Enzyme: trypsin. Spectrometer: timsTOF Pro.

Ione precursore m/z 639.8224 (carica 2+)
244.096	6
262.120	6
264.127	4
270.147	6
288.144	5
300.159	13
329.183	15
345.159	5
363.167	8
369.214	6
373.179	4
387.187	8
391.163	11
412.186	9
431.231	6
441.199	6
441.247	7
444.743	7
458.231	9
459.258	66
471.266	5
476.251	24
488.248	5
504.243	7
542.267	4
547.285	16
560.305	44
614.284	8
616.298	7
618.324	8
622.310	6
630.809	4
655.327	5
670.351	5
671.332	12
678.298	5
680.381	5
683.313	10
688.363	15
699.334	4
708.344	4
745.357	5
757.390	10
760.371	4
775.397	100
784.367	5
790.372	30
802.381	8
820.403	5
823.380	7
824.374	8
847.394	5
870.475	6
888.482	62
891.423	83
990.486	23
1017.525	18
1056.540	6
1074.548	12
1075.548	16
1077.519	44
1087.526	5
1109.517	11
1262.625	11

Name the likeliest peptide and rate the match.
GFGELSQTPQSK
Estimated confidence: 99%

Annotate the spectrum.
b3 = 262.120; LSQ internal = 329.183; a4 = 363.167; GELS internal = 387.187; b4 = 391.163; y4-H2O = 441.247; y8++ = 444.743; y4 = 459.258; a5 = 476.251; b5 = 504.243; y5 = 560.305; y6-H2O = 670.351; y6-NH3 = 671.332; y6 = 688.363; y7-H2O = 757.390; y7 = 775.397; b8-H2O = 802.381; y8-H2O = 870.475; y8 = 888.482; y9 = 1017.525; y10-H2O = 1056.540; y10 = 1074.548; y10 isotope = 1075.548

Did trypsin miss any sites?
No missed cleavages.